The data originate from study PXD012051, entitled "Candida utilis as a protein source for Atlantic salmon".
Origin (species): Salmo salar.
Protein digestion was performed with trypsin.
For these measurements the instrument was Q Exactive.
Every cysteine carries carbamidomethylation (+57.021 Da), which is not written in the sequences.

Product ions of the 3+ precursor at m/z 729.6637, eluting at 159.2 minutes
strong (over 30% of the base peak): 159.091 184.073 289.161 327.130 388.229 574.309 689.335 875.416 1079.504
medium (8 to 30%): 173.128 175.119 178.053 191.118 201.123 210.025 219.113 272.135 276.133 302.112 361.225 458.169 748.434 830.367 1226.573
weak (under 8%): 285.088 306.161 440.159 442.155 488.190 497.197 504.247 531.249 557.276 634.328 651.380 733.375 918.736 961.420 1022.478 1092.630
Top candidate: AFGIDPDNMFGFWDWVGGR
P(correct): 99%
Alternatives: -
Calculated mass: 2185.9680 Da; Mass error: +0.6 ppm; Matched intensity: 76%; Backbone bonds with an ion: 13 of 18; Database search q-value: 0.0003; Source protein: Glucose-6-phosphate isomerase (LOC106587569, A0A1S3PV75); Protein's organism: Salmo salar; Residues whose order the peaks leave open: A1-F2, I4-D5, P6-N8
Ion assignments:
- 175.119: y1
- 289.161: y3
- 388.229: y4
- 574.309: y5
- 689.335: y6
- 875.416: y7
- 1022.478: y8
- 1079.504: y9
- 1226.573: y10
- 219.113: b2
- 276.133: b3
- 504.247: b5
- 830.367: b8
- 272.135: y3-NH3
- 531.249: y9-H2O++
- 191.118: a2
- 302.112: internal-WD
- 327.130: internal-PDN
- 442.155: internal-DPDN
- 458.169: internal-PDNM
- 488.190: internal-WDW
- 159.091: imm(W)